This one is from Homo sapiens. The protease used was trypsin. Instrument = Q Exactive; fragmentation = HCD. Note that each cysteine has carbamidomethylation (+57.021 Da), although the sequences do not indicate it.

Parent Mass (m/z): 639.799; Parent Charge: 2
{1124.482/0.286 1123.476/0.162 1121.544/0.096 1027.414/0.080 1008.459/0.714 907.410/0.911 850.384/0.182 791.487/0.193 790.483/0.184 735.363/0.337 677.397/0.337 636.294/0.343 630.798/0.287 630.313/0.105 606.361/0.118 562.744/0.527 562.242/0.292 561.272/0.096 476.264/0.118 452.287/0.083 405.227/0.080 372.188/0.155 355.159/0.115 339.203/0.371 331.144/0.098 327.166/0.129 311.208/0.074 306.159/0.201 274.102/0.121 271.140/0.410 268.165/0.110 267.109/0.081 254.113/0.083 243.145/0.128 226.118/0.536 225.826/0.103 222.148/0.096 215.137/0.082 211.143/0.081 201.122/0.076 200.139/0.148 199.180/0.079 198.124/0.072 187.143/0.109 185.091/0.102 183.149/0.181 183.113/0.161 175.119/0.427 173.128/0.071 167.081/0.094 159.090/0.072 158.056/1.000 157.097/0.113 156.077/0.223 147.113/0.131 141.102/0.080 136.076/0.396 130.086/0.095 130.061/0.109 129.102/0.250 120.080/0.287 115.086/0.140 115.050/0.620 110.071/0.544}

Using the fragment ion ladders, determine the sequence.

Since the precursor at m/z 639.799 has charge 2+, its neutral mass is 1277.583 Da.

In the y series, reading runs from the C-terminus and begins at water plus a proton (19.018):
y1 175.119: +156.101 = R
y2 306.159: +131.040 = M
y3 405.227: +99.068 = V
y4 476.264: +71.037 = A
y5 636.294: +160.030 = C(+57.02)
y6 735.363: +99.069 = V
y7 850.384: +115.021 = D
y8 907.410: +57.026 = G
y9 1008.459: +101.049 = T
y10 1121.544: +113.085 = L/I
Delta mass, final y ion to intact peptide (MH+): 157.05 = N with the terminal +43.01

We read the b series from the N-terminus, starting from a proton (1.007):
b1 158.056: +157.049 = N with the terminal +43.01
b2 271.140: +113.084 = L/I
b3 372.188: +101.048 = T

The peptide in the match is [Carbamyl]-NLTGDVCAVMR, at 1277.586 Da by calculation. The mass differences alone cannot distinguish L from I.

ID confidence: probable, 85%
Annotation:
| m/z | ion |
|---|---|
| 175.119 | y1 |
| 306.159 | y2 |
| 405.227 | y3 |
| 476.264 | y4 |
| 636.294 | y5 |
| 735.363 | y6 |
| 850.384 | y7 |
| 907.410 | y8 |
| 1008.459 | y9 |
| 1121.544 | y10 |
| 561.272 | y10++ |
| 158.056 | b1 |
| 271.140 | b2 |
| 372.188 | b3 |
| 254.113 | b2-NH3 |
| 355.159 | b3-NH3 |
| 130.061 | a1 |
| 243.145 | a2 |
| 630.798 | p-H2O++ |
| 187.143 | int LT-CO |
| 215.137 | int LT |
| 274.102 | int TGD |
| 331.144 | int VCA |